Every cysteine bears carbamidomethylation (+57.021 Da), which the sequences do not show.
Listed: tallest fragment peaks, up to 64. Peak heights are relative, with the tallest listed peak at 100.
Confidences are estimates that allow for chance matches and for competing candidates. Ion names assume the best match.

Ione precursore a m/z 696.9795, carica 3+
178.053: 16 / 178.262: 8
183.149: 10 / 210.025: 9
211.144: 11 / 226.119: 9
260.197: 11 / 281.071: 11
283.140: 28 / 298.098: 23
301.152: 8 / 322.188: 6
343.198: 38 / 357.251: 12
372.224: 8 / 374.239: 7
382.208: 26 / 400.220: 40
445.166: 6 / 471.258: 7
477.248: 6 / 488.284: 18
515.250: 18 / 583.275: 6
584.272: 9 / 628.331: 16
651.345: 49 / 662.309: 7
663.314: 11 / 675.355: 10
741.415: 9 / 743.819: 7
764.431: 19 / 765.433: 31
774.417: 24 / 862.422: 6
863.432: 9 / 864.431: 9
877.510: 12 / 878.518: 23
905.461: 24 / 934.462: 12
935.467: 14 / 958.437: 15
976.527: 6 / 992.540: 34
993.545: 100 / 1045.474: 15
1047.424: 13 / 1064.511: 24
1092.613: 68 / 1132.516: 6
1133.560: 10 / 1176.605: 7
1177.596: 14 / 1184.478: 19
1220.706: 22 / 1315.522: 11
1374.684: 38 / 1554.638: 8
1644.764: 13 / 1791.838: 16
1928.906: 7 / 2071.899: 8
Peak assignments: 905.461 [y8] | 774.417 [y7] | 298.098 [b2] | 1184.478 [b9] | 1791.838 [y15] | 1644.764 [y14] | 1047.424 [b8] | 357.251 [y3] | 1315.522 [b10] | 260.197 [y2] | 675.355 [y6] | 1554.638 [b13-H2O] | 1928.906 [y16] | 445.166 [b3]
Hits:
#1 CHFCQSINHMVASCPLK (0.99)
Modified residues: only the fixed ones
Calculated monoisotopic mass: 2087.9162 Da
Mass error: +0.2 ppm
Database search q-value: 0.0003
Source protein: Protein lin-28 homolog A (Lin28a, Q8K3Y3)
Residues: 161-177
Protein's organism: Mus musculus
Neutral mass: 2087.917 Da

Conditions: The analysed material came from Mus musculus. The sample: strain: EGFP-SSC cell line; material: spermatogonial stem cell lysate; treatment: H3S10ph peptide bait; time: 48 h differentiation co-culture; extract: biotin-streptavidin peptide pull-down, on-bead digest. Proteins were cut into peptides with trypsin. The instrument used was Orbitrap Fusion Lumos. Where isotope peaks gave a fragment's charge, it was converted to its singly charged m/z.